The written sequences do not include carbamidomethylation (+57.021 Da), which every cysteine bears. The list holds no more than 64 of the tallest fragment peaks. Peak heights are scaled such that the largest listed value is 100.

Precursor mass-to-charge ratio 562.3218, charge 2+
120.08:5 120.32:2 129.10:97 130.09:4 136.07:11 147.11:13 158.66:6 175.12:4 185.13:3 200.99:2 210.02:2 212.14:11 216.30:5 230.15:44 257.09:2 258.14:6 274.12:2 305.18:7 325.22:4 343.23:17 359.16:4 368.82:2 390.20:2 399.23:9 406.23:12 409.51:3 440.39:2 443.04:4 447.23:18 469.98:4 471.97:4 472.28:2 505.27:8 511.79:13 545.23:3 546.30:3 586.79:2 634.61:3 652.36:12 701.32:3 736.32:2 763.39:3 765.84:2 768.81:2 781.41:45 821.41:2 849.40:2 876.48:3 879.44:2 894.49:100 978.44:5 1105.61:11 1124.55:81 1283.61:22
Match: TKIEFVTGTK
Match probability: 0.99
Mods: none
Precursor mass error: +0.5 ppm
Bonds covered: 8 of 9
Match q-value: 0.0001
Species: Homo sapiens
Assigned peaks:
894.49  y8
129.10  y1-H2O
781.41  y7
230.15  b2
343.23  b3
147.11  y1
511.79  y9++
652.36  y6
406.23  y4
212.14  b2-H2O
305.18  y3
258.14  internal VTG
120.08  Imm-F
130.09  y1-NH3
325.22  b3-H2O
876.48  b8
763.39  y7-H2O
472.28  b4

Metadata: Species sampled: Homo sapiens. The sample: strain: HCT116; material: cells; treatment: DSP crosslinking; extract: immunoprecipitation, on-bead tryptic digest. Proteolysis: trypsin. Spectrometer: Q Exactive Plus. Peaks come from MaxQuant's processed lists, in which most multiply charged fragments are given as 1+.